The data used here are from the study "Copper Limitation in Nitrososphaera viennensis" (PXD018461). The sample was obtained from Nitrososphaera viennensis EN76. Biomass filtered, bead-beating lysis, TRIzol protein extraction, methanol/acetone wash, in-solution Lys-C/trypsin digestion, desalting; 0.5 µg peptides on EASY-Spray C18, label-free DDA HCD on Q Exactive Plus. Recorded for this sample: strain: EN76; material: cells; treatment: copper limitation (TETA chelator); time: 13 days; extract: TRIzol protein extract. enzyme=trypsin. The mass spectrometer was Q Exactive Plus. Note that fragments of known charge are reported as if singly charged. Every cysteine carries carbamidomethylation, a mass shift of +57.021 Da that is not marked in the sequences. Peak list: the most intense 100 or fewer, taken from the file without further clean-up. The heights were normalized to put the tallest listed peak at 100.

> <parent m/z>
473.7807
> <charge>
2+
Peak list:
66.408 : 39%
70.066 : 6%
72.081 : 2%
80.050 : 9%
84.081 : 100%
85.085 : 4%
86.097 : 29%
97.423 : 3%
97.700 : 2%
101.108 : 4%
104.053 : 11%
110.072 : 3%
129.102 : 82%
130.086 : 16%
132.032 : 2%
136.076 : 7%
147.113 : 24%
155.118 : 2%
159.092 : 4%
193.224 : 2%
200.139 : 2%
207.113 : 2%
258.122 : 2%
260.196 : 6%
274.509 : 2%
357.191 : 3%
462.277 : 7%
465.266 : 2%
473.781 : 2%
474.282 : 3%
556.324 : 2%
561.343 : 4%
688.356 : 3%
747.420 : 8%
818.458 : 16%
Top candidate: KAWVAMLK
Estimated probability: 0.99
Modifications: none
Chemical formula: C45H75N11O9S
Share of listed intensity explained: 79%
Cleavages seen: 7 of 7
Source protein: Putative transcriptional regulator, TetR family (Modular protein) (NVIE_002180, A0A060HLG6)
Protein positions: 248-255
Residues the ladder does not order: none
Fragment matches:
- immonium V, 72.081
- immonium K-NH3, 84.081
- immonium K-NH3 isotope, 85.085
- immonium L/I, 86.097
- a1, 101.108
- immonium M, 104.053
- y1-H2O, 129.102
- y1-NH3, 130.086
- y1, 147.113
- immonium W, 159.092
- b2, 200.139
- y2, 260.196
- AWV internal, 357.191
- y4, 462.277
- prec-NH3++, 465.266
- prec++, 473.781
- b5, 556.324
- y5, 561.343
- y6, 747.420
- y7, 818.458